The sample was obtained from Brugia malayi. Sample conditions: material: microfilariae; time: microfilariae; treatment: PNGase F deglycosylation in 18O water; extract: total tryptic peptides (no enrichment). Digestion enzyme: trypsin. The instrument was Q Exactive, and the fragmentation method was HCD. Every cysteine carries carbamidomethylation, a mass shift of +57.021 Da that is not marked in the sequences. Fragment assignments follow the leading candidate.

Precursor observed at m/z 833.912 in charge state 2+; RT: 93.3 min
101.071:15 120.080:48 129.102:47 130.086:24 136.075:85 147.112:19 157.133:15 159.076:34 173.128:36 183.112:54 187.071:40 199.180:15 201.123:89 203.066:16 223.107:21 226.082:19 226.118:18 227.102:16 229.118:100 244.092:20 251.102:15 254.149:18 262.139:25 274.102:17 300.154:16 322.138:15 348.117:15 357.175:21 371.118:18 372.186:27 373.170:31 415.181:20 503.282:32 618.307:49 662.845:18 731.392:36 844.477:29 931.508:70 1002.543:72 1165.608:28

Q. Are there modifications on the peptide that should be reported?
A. No reportable modification.

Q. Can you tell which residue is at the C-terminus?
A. K = lysine.

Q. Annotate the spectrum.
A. y1 147.11, y2 262.14, y4 503.28, y5 618.31, y6 731.39, y7 844.48, y8 931.51, y9 1002.54, y10 1165.61, b2 229.12, b3 300.15, b4 415.18, y1-H2O 129.10, y1-NH3 130.09, y3-H2O 372.19, y3-NH3 373.17, a2 201.12, int. AS 159.08, int. DA 187.07, int. DS 203.07, int. SY-CO 223.11, int. QD 244.09, int. SY 251.10, int. ADS 274.10, int. SYA 322.14, int. DLQ 357.18, imm. Q 101.07, imm. Y 136.08

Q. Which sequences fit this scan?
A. LDADSYASLIDLQDK - 0.99

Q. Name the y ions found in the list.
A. y1, y2, y4, y5, y6, y7, y8, y9 and y10.

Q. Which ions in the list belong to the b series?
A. b2, b3 and b4.

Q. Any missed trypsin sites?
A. No, none.

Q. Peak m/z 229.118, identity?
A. The annotation at m/z 229.118 is b2, which stands for the first 2 residues (LD), charge 1+.